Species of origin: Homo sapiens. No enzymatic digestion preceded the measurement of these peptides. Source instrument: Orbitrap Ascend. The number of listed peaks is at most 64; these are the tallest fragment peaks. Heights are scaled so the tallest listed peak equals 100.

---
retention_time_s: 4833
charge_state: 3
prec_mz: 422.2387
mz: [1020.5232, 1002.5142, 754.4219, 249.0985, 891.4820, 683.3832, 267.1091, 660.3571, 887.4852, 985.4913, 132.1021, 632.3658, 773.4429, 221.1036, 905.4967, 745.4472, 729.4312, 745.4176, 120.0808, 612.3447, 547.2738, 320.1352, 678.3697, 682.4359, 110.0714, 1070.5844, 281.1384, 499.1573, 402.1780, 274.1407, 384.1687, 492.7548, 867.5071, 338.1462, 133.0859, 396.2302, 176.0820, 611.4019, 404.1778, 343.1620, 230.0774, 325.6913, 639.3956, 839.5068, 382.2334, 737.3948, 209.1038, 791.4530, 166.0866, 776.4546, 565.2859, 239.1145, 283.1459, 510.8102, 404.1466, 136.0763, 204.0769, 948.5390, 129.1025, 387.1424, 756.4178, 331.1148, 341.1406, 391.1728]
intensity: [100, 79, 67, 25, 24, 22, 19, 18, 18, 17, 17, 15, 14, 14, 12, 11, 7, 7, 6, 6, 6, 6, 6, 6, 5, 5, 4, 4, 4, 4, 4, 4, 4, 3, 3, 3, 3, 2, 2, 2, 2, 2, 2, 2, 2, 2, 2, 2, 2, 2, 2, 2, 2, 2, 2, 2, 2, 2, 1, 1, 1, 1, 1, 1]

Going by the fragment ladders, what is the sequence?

Precursor m/z 422.2387 at 3+ works out to 1263.694 Da neutral mass.

b fragments, read from the N-terminus, starting with one proton (1.007):
b2 267.1091: +266.1018 = a gap (could be E + H, in either order)
b3 338.1462: +71.0371 = A
b5 565.2859: +227.1397 = a gap (could be A + R, or L/I + N, or Q + V, in either order)
b6 678.3697: +113.0838 = L/I
b7 791.4530: +113.0833 = L/I
b8 905.4967: +114.0437 = N
b9 1020.5232: +115.0265 = D
What is left from the last b ion to MH+ less water: 226.17 = perhaps L/I + L/I

These steps get as far as {266.1018}A{227.1397}LLND{226.17}, leaving the gaps open. I and L are not distinguished.

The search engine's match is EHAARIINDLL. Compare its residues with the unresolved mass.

Gap 266.1018 -> EH (266.102)
Gap 227.1397 -> AR (227.138)
Gap 226.17 -> LL (226.168)
The whole peptide comes to 1263.694 Da, against 1263.694 measured.

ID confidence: 99%
Ions assigned: 132.1021 y1; 267.1091 b2; 338.1462 b3; 565.2859 b5; 283.1459 b5 2+; 678.3697 b6; 791.4530 b7; 396.2302 b7 2+; 905.4967 b8; 1020.5232 b9; 839.5068 y7-NH3; 249.0985 b2-H2O; 320.1352 b3-H2O; 391.1728 b4-H2O; 547.2738 b5-H2O; 274.1407 b5-H2O 2+; 660.3571 b6-H2O; 773.4429 b7-H2O; 887.4852 b8-H2O; 1002.5142 b9-H2O; 239.1145 a2; 209.1038 int(HA); 230.0774 int(ND); 343.1620 int(IND); 110.0714 imm H